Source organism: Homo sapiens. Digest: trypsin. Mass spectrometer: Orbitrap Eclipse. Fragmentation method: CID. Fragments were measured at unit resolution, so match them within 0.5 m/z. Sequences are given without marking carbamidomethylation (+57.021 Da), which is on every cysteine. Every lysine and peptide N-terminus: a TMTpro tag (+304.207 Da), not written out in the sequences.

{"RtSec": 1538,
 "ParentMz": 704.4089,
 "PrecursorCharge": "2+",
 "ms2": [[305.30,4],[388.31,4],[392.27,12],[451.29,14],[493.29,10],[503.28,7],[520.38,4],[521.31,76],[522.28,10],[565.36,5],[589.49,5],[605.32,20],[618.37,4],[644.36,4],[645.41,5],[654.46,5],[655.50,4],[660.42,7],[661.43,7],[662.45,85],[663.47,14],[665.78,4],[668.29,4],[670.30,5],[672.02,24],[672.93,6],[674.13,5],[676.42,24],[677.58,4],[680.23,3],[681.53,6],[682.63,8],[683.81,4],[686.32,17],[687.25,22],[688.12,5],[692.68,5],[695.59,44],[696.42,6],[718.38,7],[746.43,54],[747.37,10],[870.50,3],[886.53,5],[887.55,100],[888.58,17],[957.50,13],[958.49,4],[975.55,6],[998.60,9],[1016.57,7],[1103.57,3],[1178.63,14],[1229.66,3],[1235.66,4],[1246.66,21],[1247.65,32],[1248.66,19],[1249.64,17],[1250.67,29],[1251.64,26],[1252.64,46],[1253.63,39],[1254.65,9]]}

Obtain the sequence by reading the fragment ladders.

Given a precursor m/z of 704.4089 and a charge of 2+, the neutral mass equals 1406.803 Da.

y ions: C-terminus first, starting mass water plus a proton (19.018):
y1 451.29: +432.27 = K(+304.21)
y2 565.36: +114.07 = N
y3 662.45: +97.09 = P
y5 887.55: +225.10 = possibly P + Q
y6 1016.57: +129.02 = E
Gap between the last y ion and the whole peptide (MH+): 391.24 = S with the terminal +304.21

Start at 1.007 (a proton) and follow the b series from the N-terminus:
b1 392.27: +391.26 = S with the terminal +304.21
b2 521.31: +129.04 = E
b3 618.37: +97.06 = P
b4 746.43: +128.06 = Q
b6 957.50: +211.07 = possibly N + P
Gap from the last b ion to MH+ - H2O: 432.30 = K(+304.21)

Spectrum assigned to SEPQPNK (calc. 1406.801 Da).

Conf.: 0.99
What each peak is:
887.55 → y5
662.45 → y3
521.31 → b2
746.43 → b4
695.59 → parent-H2O^2
888.58 → y5+i
451.29 → y1
663.47 → y3+i
957.50 → b6
392.27 → b1
493.29 → a2
747.37 → b4+i
522.28 → b2+i
998.60 → y6-H2O
503.28 → b2-H2O
1016.57 → y6
718.38 → a4
645.41 → y3-NH3
565.36 → y2
958.49 → b6+i
644.36 → y3-H2O
618.37 → b3
870.50 → y5-NH3